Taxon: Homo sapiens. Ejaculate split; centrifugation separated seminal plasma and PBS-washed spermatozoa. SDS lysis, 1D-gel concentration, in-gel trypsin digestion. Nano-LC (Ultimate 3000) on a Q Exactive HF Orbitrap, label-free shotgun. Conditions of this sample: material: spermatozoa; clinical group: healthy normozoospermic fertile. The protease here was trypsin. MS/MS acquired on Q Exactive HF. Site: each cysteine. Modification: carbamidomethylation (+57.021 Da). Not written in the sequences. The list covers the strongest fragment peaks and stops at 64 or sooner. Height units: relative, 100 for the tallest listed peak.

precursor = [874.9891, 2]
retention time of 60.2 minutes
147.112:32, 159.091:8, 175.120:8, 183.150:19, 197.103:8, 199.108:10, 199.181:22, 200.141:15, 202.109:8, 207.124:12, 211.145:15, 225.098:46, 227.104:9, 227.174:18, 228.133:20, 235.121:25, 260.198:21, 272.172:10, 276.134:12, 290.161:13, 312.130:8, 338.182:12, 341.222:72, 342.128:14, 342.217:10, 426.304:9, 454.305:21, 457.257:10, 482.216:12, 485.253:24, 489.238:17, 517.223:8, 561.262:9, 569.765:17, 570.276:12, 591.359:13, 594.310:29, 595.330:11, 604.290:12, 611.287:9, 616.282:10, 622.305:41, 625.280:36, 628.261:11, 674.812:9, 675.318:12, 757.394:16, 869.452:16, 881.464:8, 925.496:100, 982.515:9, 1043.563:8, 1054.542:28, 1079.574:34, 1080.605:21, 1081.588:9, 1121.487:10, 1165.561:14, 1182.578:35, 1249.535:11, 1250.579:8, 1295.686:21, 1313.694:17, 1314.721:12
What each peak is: 175.120 is y1 +R | 272.172 is y2 +P | 757.394 is y6 | 925.496 is y8 +PA | 1054.542 is y9 +E | 1182.578 is y10 +Q | 1295.686 is y11 +L | 227.174 is b2 +LI | 341.222 is b3 +N | 454.305 is b4 +L | 1165.561 is y10-NH3 | 199.181 is a2 | 159.091 is immonium W
Likeliest peptide: LINLLQEPAPTWTPR
Chance of being right: 0.99
PTMs: none | Formula: C81H129N21O22 | Calculated mass: 1747.9621 Da | Precursor mass error: +0.9 ppm | Matched intensity: 32% | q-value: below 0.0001
Likely interfering peptide: HSLFHPEDTGQVFQVSHSFPHPLYDMSLLK (4+, m/z 874.18): 147.112 is y1 | 225.098 is b2 | 260.198 is y2 | 338.182 is b3 | 485.253 is b4 | 591.359 is y5 | 869.452 is y7 | 1313.694 is y11